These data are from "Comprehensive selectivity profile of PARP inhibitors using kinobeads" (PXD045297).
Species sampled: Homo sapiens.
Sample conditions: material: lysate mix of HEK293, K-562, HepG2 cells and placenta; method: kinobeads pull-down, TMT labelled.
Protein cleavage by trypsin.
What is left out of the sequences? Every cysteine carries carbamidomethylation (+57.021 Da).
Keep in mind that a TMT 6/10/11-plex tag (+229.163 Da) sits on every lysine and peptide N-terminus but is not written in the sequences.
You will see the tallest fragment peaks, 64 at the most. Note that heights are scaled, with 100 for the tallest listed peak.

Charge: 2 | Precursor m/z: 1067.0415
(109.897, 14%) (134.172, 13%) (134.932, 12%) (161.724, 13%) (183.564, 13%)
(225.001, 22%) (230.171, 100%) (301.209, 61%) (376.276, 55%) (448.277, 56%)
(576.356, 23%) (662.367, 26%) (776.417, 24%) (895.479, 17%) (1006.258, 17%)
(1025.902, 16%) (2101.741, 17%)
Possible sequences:
1. AFVDNYGVAMEMAEK - 90%
Mods: only the fixed ones | Formula: C89[13C]8H151N19[15N]2O28S2 | Matched intensity: 69% | Bonds covered: 6 of 14 | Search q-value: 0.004 | Source protein: Breakpoint cluster region protein (BCR, P11274) | Residues: 593-607 | Stretches of unproven order: V3-D4, Y6-M12, A13-E14
Identified fragments:
* 230.171 = tag ion
* 301.209 = b1
* 376.276 = y1
* 448.277 = b2
* 576.356 = y3
* 662.367 = b4
* 776.417 = b5